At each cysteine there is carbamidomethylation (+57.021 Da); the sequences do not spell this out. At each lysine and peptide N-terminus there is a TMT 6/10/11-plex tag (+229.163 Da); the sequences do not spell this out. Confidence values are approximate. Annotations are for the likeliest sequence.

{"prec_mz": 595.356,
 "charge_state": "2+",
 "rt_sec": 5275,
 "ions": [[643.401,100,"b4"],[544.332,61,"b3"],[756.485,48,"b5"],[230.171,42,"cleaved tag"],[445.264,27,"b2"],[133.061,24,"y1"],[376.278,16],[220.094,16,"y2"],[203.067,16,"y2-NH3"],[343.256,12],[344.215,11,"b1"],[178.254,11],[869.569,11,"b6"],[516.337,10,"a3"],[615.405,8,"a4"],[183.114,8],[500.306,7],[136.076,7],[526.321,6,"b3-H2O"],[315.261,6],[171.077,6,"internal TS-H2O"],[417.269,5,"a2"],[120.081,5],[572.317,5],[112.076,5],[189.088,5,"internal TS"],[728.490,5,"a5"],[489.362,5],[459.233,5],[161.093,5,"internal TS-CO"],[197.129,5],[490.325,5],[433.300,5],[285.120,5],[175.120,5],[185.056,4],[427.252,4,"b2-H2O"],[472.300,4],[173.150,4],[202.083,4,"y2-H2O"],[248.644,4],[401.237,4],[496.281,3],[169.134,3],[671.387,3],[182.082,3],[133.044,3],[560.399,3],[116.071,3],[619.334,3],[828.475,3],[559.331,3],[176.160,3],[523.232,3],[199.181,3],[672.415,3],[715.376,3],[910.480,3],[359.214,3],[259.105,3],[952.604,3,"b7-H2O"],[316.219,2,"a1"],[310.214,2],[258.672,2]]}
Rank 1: NTVVILTSN - near certain
Formula: C49[13C]4H93N12[15N]O17
Monoisotopic mass: 1188.6917 Da
Share of listed intensity explained: 68%
Bond coverage: 8 of 8
Organism: Desulfitobacterium hafniense
Cleavage: one end was not made by the enzyme
Order taken from the database: none

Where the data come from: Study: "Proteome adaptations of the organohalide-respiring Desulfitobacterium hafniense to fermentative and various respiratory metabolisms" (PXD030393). Taxonomy: Desulfitobacterium hafniense DCB-2. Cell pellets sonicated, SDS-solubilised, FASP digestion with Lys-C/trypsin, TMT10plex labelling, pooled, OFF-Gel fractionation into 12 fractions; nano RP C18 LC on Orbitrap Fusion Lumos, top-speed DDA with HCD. Sample conditions: strain: DCB-2; material: cells; extract: OFF-Gel peptide fraction; fraction: 06. The peptides result from digestion with trypsin. Instrument: Orbitrap Fusion Lumos; fragmentation: HCD.